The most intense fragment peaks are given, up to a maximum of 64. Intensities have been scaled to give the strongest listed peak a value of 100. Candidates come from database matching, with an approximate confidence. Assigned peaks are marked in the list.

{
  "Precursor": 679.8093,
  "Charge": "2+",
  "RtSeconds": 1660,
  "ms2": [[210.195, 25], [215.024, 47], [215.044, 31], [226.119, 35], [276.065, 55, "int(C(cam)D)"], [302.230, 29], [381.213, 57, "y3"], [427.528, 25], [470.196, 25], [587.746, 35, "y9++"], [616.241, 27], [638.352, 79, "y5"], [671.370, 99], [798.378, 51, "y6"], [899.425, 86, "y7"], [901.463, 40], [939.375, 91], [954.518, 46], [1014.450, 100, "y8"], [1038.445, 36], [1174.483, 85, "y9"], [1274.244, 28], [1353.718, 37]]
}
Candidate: LAC(cam)DTC(cam)GK(lac)SFK
Estimated probability: 0.90
Mods: carbamidomethylation on C3, carbamidomethylation on C6 and lactylation on K8; Molecular formula: C56H91N15O20S2; Precursor error: +2.5 ppm; Backbone bonds with an ion: 6 of 10; Source protein: Ras-responsive element-binding protein 1 (RREB1, Q92766); Residues: 1393-1403; Order not shown by the fragments: L1-A2, G7-K8, S9-K11

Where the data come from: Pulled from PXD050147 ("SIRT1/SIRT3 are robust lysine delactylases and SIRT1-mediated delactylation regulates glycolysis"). The specimen is from Homo sapiens. HepG2 cell lysates were digested in solution with trypsin. Peptides were enriched with pan anti-Kla or pan anti-Kac antibody beads in NETN buffer, eluted with 0.1% TFA, and analysed label-free on a Q Exactive HF. Sample details: strain: HepG2; material: cells; health: hepatoblastoma; genotype: wild type; extract: lysine lactylation peptide enrichment (pan anti-Kla). Protease for the digest: trypsin. Fragmentation: HCD; instrument: Q Exactive HF.